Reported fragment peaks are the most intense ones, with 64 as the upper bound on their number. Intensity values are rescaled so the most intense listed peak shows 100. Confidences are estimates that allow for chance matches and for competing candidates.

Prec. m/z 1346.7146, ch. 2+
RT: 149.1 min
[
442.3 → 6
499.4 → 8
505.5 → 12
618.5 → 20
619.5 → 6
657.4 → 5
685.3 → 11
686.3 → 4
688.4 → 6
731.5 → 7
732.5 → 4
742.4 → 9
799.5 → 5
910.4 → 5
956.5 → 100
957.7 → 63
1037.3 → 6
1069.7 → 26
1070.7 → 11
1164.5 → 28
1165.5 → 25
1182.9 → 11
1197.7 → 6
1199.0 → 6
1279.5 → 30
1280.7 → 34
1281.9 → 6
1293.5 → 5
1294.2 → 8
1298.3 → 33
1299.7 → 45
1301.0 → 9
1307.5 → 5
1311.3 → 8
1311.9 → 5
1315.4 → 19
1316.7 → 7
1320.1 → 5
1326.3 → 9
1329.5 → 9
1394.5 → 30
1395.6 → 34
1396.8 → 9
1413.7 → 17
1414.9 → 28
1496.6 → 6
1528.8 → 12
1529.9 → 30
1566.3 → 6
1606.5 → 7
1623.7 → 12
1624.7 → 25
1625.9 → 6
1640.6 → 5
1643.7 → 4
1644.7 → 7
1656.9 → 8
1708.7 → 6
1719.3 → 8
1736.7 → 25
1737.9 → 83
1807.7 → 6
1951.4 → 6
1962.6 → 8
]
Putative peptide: [TMT6plex]-VLGWGGSYDDDTQLPQILEK[TMT6plex] (confidence 99%)
Chemical formula: C116[13C]8H192N26[15N]2O38; Error: -0.6 ppm; Cleavages seen: 15 of 19; Precursor neutral mass: 2691.415 Da; Order taken from the database: S7-Y8, P15-Q16, L18-K20
What each peak is:
[
442.3 → 6 <b(2)>
499.4 → 8 <b(3)>
505.5 → 12 <?>
618.5 → 20 <y(3)>
619.5 → 6 <y(3) iso1>
657.4 → 5 <a(4)>
685.3 → 11 <b(4)>
686.3 → 4 <b(4) iso1>
688.4 → 6 <?>
731.5 → 7 <y(4)>
732.5 → 4 <?>
742.4 → 9 <b(5)>
799.5 → 5 <b(6)>
910.4 → 5 <?>
956.5 → 100 <y(6)>
957.7 → 63 <?>
1037.3 → 6 <?>
1069.7 → 26 <y(7)>
1070.7 → 11 <y(7) iso1>
1164.5 → 28 <b(9)>
1165.5 → 25 <b(9) iso1>
1182.9 → 11 <y(19)^2>
1197.7 → 6 <y(8)>
1199.0 → 6 <?>
1279.5 → 30 <b(10)>
1280.7 → 34 <y(9)-H2O>
1281.9 → 6 <?>
1293.5 → 5 <?>
1294.2 → 8 <?>
1298.3 → 33 <?>
1299.7 → 45 <?>
1301.0 → 9 <?>
1307.5 → 5 <?>
1311.3 → 8 <?>
1311.9 → 5 <?>
1315.4 → 19 <?>
1316.7 → 7 <?>
1320.1 → 5 <?>
1326.3 → 9 <?>
1329.5 → 9 <?>
1394.5 → 30 <b(11)>
1395.6 → 34 <?>
1396.8 → 9 <?>
1413.7 → 17 <y(10)>
1414.9 → 28 <?>
1496.6 → 6 <?>
1528.8 → 12 <y(11)>
1529.9 → 30 <?>
1566.3 → 6 <?>
1606.5 → 7 <b(13)-NH3>
1623.7 → 12 <b(13)>
1624.7 → 25 <?>
1625.9 → 6 <?>
1640.6 → 5 <?>
1643.7 → 4 <y(12)>
1644.7 → 7 <?>
1656.9 → 8 <?>
1708.7 → 6 <a(14)>
1719.3 → 8 <?>
1736.7 → 25 <b(14)>
1737.9 → 83 <?>
1807.7 → 6 <?>
1951.4 → 6 <?>
1962.6 → 8 <?>
]

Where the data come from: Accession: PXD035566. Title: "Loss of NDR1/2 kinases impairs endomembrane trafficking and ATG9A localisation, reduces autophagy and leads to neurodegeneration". Sample species: Mus musculus. The proteins had been digested by trypsin. Spectra from Orbitrap Eclipse, fragmentation method CID. The fragment scans are low resolution (about ±0.5 m/z).